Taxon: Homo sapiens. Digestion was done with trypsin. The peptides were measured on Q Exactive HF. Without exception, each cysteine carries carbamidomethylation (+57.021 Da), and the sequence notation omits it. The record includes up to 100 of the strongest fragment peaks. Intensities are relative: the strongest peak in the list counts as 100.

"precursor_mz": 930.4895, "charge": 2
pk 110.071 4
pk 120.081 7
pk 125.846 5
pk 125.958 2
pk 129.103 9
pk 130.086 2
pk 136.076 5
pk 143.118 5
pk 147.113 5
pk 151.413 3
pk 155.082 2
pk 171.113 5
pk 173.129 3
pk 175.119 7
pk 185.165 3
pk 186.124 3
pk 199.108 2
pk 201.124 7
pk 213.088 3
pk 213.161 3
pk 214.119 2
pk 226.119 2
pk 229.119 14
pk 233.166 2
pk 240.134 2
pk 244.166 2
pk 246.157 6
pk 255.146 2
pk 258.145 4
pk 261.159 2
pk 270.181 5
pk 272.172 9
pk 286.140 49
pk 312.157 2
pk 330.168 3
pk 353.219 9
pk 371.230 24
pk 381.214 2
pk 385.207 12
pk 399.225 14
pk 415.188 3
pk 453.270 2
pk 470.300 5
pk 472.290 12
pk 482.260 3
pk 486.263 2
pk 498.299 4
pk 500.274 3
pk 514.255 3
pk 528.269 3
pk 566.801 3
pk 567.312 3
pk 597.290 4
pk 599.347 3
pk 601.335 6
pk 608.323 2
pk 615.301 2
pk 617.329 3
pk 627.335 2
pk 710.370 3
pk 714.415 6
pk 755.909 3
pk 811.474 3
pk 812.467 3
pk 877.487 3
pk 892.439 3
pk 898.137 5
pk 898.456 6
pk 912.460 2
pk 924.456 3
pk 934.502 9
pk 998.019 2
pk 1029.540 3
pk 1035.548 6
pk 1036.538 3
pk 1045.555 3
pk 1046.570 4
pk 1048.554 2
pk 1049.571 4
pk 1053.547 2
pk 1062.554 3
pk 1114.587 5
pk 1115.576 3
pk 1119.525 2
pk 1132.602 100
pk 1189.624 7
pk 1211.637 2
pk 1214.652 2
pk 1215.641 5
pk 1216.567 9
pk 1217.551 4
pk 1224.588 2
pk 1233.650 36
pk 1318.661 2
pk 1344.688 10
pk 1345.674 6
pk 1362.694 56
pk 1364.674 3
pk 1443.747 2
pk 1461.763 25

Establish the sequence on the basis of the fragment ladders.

Precursor (2+) at m/z 930.4895: neutral mass 1858.964 Da.

y ions, from the C-terminus, starting at water plus a proton (19.018):
y1 175.119: +156.101 = R
y2 272.172: +97.053 = P
y4 472.290: +200.118 = possibly L/I + S, or T + V
y5 601.335: +129.045 = E
y6 714.415: +113.080 = L/I
y7 877.487: +163.072 = Y
y8 934.502: +57.015 = G
y9 1035.548: +101.046 = T
y10 1132.602: +97.054 = P
y11 1233.650: +101.048 = T
y12 1362.694: +129.044 = E
y13 1461.763: +99.069 = V
End of the y ladder to MH+: 398.21 = residues not identified by this step

Reading the b ions from the N-terminus, with a proton (1.007) as the start:
b2 229.119: +228.112 = possibly D + L/I, or E + V, or M + P
b3 286.140: +57.021 = G
b4 399.225: +113.085 = L/I
b6 627.335: +228.110 = possibly D + L/I, or E + V, or M + P

Putting the steps together: (228.112 Da)GLVETPTGYLE(200.118 Da)PR. This is not a full sequence. Leu and Ile weigh the same, so both are written L.

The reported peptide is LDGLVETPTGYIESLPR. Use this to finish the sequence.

228.112 Da is LD, whose residues add up to 228.111.
200.118 Da is SL, whose residues add up to 200.116.
Total: 1858.968 Da calculated, 1858.964 Da from the precursor.

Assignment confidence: 99%
Peak labels: 175.119 [y1], 272.172 [y2], 472.290 [y4], 601.335 [y5], 714.415 [y6], 877.487 [y7], 934.502 [y8], 1035.548 [y9], 1132.602 [y10], 566.801 [y10²⁺], 1233.650 [y11], 617.329 [y11²⁺], 1362.694 [y12], 1461.763 [y13], 229.119 [b2], 286.140 [b3], 399.225 [b4], 627.335 [b6], 255.146 [y2-NH3], 1114.587 [y10-H2O], 1115.576 [y10-NH3], 1215.641 [y11-H2O], 608.323 [y11-H2O²⁺], 1344.688 [y12-H2O], 1345.674 [y12-NH3], 1443.747 [y13-H2O], 381.214 [b4-H2O], 710.370 [b7-H2O], 201.124 [a2], 258.145 [a3], 371.230 [a4], 143.118 [internal GL-CO], 171.113 [internal GL], 185.165 [internal LV-CO], 199.108 [internal TP], 213.161 [internal LV], 270.181 [internal GLV], 312.157 [internal VET-H2O], 330.168 [internal VET], 385.207 [internal DGLV], 136.076 [imm. Y]